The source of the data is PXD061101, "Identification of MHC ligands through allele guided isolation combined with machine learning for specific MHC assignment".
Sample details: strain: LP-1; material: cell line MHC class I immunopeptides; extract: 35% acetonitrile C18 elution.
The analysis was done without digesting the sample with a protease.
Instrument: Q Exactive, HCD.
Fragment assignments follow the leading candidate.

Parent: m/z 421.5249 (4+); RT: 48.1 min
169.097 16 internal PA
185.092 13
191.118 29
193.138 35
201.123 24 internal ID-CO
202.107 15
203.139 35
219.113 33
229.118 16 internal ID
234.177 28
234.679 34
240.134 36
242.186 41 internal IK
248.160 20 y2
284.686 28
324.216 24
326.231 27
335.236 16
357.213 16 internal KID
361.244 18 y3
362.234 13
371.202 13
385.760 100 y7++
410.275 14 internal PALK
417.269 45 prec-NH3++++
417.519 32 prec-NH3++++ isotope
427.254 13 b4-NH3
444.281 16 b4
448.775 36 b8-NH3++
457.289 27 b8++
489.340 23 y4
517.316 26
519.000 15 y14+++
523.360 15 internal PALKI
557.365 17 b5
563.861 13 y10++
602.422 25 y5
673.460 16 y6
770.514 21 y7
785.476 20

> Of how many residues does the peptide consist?
15 residues.

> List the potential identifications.
- KTTLIKIDPALKIKT - 99%